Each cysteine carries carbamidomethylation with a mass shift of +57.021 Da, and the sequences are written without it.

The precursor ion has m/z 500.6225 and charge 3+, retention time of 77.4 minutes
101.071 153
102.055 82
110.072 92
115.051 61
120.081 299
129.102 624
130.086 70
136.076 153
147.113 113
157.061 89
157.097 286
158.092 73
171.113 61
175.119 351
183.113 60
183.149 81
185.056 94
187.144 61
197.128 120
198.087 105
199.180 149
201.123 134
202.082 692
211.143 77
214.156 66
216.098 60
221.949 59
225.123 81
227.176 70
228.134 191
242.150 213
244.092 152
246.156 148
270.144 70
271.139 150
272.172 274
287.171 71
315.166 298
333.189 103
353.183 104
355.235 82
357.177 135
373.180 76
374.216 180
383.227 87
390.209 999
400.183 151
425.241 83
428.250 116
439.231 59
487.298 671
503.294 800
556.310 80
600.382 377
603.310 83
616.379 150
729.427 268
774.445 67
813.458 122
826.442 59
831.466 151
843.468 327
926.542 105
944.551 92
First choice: SNIIQLGGTIIGSAR (prob. 0.99)
Calculated monoisotopic mass: 1498.8467 Da; Error: -0.7 ppm; Intensity explained: 45%; Protein match: ATP-dependent 6-phosphofructokinase, liver type (PFKL, P17858); Species: Homo sapiens; Order not shown by the fragments: S1-N2, G8-T9
Assignments: {"Q immonium": 101.071, "y1-NH3": 158.092, "y1": 175.119, "b2-NH3": 185.056, "internal-GGT-H2O": 198.087, "b2": 202.082, "internal-GGT": 216.098, "internal-LGG": 228.134, "y2": 246.156, "a3": 287.171, "b3": 315.166, "y3": 333.189, "internal-IIQ": 355.235, "y4-NH3": 373.180, "y4": 390.209, "b4": 428.250, "y5": 503.294, "b5": 556.310, "y6": 616.379, "y8": 774.445, "y9-H2O": 813.458, "y9": 831.466, "y10-H2O": 926.542, "y10": 944.551}

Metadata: The sample material stems from Homo sapiens. The sample: material: liver tissue; method: LC-MS/MS, Q Exactive HF. Tandem mass spectra were obtained by HCD.